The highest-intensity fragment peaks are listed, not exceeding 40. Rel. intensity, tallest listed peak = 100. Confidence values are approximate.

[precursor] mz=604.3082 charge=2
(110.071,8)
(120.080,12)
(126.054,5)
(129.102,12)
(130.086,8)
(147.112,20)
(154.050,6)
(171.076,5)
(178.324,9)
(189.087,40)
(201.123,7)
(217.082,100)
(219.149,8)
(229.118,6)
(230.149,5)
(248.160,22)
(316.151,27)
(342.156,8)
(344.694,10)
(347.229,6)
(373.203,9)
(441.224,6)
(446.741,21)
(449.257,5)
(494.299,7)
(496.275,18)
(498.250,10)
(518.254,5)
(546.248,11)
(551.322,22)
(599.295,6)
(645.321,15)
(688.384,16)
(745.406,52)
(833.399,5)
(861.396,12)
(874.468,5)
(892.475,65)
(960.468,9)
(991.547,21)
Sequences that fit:
#1 SEVFGHGFVTK	99%
Calculated monoisotopic mass: 1206.6033 Da | Bond coverage: 9 of 10 | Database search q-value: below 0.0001 | Measured neutral mass: 1206.602 Da | Order not shown by the fragments: S1-E2
Labelled peaks: Imm-H (110.071); Imm-F (120.080); y1-H2O (129.102); y1-NH3 (130.086); y1 (147.112); a2 (189.087); VT internal (201.123); b2 (217.082); EV internal (229.118); y2-H2O (230.149); y2 (248.160); b3 (316.151); FGH internal (342.156); y6 2+ (344.694); y3 (347.229); y7 2+ (373.203); y8 2+ (446.741); y4 (494.299); y9 2+ (496.275); y5 (551.322); y6 (688.384); y7 (745.406); a8 (833.399); b8 (861.396); y8-H2O (874.468); y8 (892.475); b9 (960.468); y9 (991.547)

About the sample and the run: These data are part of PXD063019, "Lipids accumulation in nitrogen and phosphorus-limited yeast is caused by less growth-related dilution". Organisms in this study: Yarrowia lipolytica and Rhodotorula toruloides. Experimental condition: strain: IFO0880; material: cells; method: label-free data-dependent acquisition, Orbitrap Fusion Lumos. Proteins were subjected to digestion with trypsin. Tandem mass spectra were obtained by HCD.